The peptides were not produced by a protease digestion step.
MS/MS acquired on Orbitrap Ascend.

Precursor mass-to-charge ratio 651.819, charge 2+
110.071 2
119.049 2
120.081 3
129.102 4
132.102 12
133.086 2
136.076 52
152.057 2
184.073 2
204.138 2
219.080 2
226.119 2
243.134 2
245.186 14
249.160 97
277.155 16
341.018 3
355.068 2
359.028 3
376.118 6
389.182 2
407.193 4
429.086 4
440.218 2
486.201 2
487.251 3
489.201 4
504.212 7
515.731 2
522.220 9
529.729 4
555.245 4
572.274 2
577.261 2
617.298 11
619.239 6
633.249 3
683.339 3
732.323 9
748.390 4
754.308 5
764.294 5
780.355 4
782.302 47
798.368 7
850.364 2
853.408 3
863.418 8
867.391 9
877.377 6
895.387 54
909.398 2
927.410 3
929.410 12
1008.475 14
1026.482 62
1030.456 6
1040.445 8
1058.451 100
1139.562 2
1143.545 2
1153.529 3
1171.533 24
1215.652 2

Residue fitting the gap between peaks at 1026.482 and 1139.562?
Gap of 113.080 observed, consistent with residue mass 113.084 for leucine or isoleucine (L/I).

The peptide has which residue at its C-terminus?
L/I = leucine or isoleucine.

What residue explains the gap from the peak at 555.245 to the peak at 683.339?
Between the peaks lies a gap of 128.094, matching lysine (K), for which the residue mass is 128.095.

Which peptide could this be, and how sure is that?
{"YIYDKDMEII": "secure, 99%"}

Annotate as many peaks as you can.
[(1058.451, "b(8)"), (249.160, "a(2)"), (1026.482, "y(8)"), (136.076, "imm. Y"), (1171.533, "b(9)"), (277.155, "b(2)"), (245.186, "y(2)"), (1008.475, "y(8)-H2O"), (929.410, "b(7)"), (132.102, "y(1)"), (522.220, "int(YDKD)"), (863.418, "y(7)"), (1040.445, "b(8)-H2O"), (504.212, "int(KDME)"), (798.368, "b(6)"), (376.118, "int(DME)"), (1030.456, "a(8)"), (407.193, "int(YDK)"), (748.390, "y(6)"), (555.245, "b(4)"), (489.201, "int(DMEI)"), (529.729, "b(8) 2+"), (780.355, "b(6)-H2O"), (683.339, "b(5)"), (1153.529, "b(9)-H2O"), (1143.545, "a(9)"), (577.261, "b(9)-H2O 2+"), (1139.562, "y(9)"), (440.218, "b(3)"), (243.134, "int(EI)")]

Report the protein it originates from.
Ubiquitin carboxyl-terminal hydrolase 22 (USP22, Q9UPT9), residues 118 to 127.

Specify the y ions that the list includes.
y1, y2, y6, y7, y8 and y9.